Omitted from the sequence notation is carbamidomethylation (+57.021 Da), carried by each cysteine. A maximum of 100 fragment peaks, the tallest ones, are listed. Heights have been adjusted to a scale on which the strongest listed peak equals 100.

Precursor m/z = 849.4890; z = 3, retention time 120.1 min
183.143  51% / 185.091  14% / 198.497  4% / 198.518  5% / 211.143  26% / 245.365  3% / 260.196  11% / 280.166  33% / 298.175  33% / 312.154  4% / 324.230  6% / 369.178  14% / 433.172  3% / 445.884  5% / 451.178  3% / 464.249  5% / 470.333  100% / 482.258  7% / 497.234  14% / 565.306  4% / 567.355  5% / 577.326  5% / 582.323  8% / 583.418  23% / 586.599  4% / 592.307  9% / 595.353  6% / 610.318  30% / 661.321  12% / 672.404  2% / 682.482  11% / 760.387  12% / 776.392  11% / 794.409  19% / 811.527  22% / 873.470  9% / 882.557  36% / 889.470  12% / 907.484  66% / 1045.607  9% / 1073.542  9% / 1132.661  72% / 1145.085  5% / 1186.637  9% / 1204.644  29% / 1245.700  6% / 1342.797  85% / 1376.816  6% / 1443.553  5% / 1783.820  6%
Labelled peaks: PS internal 185.09, IP internal 211.14, y2 260.20, IPS-H2O internal 280.17, IPS internal 298.18, PVD internal 312.15, IPI internal 324.23, b4 369.18, SYAE internal 451.18, y4 470.33, PSIPS internal 482.26, b6 497.23, a7 582.32, y5 583.42, b7-H2O 592.31, b7 610.32, PISYAE internal 661.32, y6 682.48, b9-H2O 776.39, b9 794.41, y7 811.53, y8 882.56, b10-H2O 889.47, b10 907.48, y10 1132.66, b13-H2O 1186.64, b13 1204.64, y12 1342.80
Best match: GPVDGAIPSIPSIPISYAEVLPILK (99%)
Mods: none
Elemental formula: C120H196N26O34
Calculated mass: 2545.4407 Da
Backbone bonds with an ion: 13 of 24
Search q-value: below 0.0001
From protein: Uncharacterized protein (SMACR_02840, A0A8S8ZV32)
Protein positions: 310-334
Taxon: Sordaria macrospora
Order not shown by the fragments: G1-D4, G5-A6, P8-S9, P11-I13, P14-I15, S16-Y17, P22-I23, L24-K25

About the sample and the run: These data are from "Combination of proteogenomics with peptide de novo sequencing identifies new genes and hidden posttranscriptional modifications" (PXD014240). Origin (species): Sordaria macrospora. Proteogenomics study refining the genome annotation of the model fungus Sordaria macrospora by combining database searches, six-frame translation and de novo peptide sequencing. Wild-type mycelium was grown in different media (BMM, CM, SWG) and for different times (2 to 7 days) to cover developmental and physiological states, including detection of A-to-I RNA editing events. The sample: strain: R19027 (wild type); genotype: wild type; genome: PRJNA391581; material: mycelium; time: 7 days; medium: BMM liquid medium; method: trypsin digestion, pH 8. enzyme=trypsin.